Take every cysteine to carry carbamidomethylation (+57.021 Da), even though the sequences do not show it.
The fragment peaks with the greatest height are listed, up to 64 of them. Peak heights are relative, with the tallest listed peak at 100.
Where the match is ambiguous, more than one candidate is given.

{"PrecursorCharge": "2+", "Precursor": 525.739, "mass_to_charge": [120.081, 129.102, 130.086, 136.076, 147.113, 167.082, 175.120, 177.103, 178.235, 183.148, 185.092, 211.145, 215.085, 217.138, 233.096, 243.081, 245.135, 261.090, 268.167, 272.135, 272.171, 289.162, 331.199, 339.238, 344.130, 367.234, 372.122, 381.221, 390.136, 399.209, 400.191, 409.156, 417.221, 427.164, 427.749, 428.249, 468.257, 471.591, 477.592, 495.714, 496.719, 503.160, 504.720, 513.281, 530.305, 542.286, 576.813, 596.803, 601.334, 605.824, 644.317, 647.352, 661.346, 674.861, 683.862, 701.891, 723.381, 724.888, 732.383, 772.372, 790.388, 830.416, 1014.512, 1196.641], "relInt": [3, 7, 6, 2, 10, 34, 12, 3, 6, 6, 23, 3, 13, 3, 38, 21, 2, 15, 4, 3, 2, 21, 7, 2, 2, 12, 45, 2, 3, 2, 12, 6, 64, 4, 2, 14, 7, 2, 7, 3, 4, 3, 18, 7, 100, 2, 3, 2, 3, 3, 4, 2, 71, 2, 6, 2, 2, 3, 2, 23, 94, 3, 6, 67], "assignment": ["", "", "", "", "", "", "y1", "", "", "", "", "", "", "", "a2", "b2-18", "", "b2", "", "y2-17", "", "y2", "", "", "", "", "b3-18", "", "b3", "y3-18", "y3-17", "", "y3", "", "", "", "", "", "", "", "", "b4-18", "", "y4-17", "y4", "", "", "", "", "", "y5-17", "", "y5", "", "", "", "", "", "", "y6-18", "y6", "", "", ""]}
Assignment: EMEMLQNR (firm, 99%)
Formula: C41H71N13O15S2
Calculated mass: 1049.4634 Da
Intensity explained: 62%
Backbone bonds with an ion: 6 of 7
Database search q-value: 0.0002

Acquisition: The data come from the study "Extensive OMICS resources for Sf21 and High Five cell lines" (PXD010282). The study covers Spodoptera frugiperda and Trichoplusia ni. Sample conditions: strain: High Five; material: cells; extract: tryptic peptides, high pH reversed-phase prefractionated; method: MaxQuant Andromeda peak list, HCD FTMS. Digestion protease: trypsin. Where isotope peaks gave a fragment's charge, it was converted to its singly charged m/z.